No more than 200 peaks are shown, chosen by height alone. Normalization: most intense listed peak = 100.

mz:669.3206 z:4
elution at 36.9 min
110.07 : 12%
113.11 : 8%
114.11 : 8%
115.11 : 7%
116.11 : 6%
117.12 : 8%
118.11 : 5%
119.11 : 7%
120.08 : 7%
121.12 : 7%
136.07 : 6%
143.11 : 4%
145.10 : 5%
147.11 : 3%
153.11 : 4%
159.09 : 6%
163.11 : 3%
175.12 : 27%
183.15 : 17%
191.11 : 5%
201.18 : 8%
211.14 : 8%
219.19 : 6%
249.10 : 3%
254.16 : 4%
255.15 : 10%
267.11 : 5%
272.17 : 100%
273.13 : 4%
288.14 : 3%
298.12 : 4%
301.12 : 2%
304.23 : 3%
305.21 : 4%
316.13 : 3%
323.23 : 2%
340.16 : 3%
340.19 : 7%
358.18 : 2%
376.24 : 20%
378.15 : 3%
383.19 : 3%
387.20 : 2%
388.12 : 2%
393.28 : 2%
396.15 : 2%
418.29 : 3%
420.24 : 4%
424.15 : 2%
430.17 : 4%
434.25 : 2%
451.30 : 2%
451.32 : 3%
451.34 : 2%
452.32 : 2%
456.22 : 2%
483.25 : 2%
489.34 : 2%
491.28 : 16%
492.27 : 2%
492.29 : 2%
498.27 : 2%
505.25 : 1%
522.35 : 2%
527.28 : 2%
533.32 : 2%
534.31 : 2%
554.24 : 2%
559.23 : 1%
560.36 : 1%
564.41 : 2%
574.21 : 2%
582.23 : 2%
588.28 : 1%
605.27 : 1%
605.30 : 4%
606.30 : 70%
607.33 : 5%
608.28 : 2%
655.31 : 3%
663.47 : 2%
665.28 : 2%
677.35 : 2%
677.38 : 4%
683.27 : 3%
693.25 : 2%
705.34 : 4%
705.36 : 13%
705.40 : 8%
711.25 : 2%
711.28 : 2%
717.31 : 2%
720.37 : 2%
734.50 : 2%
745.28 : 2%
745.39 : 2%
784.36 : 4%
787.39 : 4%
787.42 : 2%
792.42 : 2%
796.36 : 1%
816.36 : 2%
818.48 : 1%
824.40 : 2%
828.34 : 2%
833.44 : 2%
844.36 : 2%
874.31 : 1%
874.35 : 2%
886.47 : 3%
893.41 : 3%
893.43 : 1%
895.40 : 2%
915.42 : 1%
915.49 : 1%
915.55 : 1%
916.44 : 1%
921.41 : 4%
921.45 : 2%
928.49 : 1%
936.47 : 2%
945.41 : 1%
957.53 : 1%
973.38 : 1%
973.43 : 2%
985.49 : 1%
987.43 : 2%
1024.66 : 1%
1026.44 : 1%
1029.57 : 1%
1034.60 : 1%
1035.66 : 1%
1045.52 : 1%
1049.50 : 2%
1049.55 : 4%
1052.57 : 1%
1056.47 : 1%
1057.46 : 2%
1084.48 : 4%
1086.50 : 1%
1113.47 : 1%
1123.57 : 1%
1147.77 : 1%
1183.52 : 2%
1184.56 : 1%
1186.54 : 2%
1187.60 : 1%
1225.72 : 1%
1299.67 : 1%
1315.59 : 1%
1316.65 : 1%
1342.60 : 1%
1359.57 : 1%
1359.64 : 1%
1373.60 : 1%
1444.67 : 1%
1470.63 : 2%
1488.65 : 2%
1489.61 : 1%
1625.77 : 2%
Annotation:
mz,ion
175.12,y1
272.17,y2
387.20,y3
787.39,y7
886.47,y8
1444.67,y12
376.24,b1
491.28,b2
606.30,b3
705.36,b4
1625.77,b11
254.16,y2-H2O
255.15,y2-NH3
483.25,y4-NH3
183.15,int. PI-CO
211.14,int. PI
249.10,int. EH-H2O
267.11,int. EH
396.15,int. EEH
430.17,int. EHY
582.23,int. WEEH
655.31,int. PIEWE
110.07,H immonium
136.07,Y immonium
159.09,W immonium
113.11,reporter
114.11,reporter
115.11,reporter
116.11,reporter
117.12,reporter
118.11,reporter
119.11,reporter
492.29,b2+i
Plausible peptides: {"(itraq8)-ADDVPIEWEEHYVGTEIDPR": "near certain, 99%"}
Mods: an iTRAQ 8-plex tag on the N-terminus
Molecular formula: C112[13C]7H176N29[15N]O40
Mass error: -12.4 ppm
Intensity explained: 58%
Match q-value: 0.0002
Protein: Isopropylmalate dehydrogenase-like domain-containing protein (Ahy_A07g036075, A0A445CF62)
Protein's organism: Arachis hypogaea
Residues whose order the peaks leave open: P5-W8, E9-H11, G14-I17

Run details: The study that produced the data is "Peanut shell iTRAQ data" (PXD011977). The analysed material came from Arachis hypogaea. Conditions of this sample: run type: fraction series; material: shell; extract: high-pH reversed-phase peptide fraction; itraq channels: mixed treatment conditions. The protein sample was treated with trypsin for digestion. Mass spectrometer used: TripleTOF 5600.